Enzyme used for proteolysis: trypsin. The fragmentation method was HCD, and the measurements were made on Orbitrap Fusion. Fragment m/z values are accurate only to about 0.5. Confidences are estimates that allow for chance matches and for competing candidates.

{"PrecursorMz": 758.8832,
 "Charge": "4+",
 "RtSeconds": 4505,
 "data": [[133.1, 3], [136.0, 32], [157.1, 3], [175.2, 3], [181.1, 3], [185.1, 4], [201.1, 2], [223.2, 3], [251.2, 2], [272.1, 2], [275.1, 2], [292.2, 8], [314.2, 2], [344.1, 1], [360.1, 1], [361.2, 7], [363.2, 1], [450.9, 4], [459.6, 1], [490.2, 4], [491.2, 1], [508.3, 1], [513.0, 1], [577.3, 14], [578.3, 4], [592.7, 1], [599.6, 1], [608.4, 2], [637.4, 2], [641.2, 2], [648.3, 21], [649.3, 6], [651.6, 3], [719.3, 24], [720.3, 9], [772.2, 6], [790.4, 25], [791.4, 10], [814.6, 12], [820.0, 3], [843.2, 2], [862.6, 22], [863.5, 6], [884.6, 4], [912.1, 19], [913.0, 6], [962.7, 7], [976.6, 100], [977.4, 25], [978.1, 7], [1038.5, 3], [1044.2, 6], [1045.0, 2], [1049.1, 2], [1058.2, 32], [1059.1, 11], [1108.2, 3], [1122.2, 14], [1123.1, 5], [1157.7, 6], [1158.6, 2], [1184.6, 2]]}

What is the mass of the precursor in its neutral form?
M = (m/z − 1.00728) × 4 = 3031.504 Da.

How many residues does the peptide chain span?
Number of residues: 27.

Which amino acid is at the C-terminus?
Arginine (R)

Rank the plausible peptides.
LAELGGERLLDRVDADVEYQAAASEWR
Assignment confidence: 0.99
Competing matches: nothing close

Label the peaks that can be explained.
175.2 is y1 +R | 361.2 is y2 +W | 181.1 is y2²⁺ | 490.2 is y3 +E | 577.3 is y4 +S | 648.3 is y5 +A | 719.3 is y6 +A | 790.4 is y7 +A | 185.1 is b2 +LA | 314.2 is b3 +E | 862.6 is b16²⁺ | 912.1 is b17²⁺ +V | 976.6 is b18²⁺ +E | 1058.2 is b19²⁺ +Y | 1122.2 is b20²⁺ +Q | 1157.7 is b21²⁺ +A | 1038.5 is y18-H2O²⁺ | 1049.1 is b19-H2O²⁺ | 136.0 is Imm-Y | 491.2 is y3+i | 578.3 is y4+i | 649.3 is y5+i | 720.3 is y6+i | 791.4 is y7+i

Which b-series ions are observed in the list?
b2, b3, b16, b17, b18, b19, b20 and b21.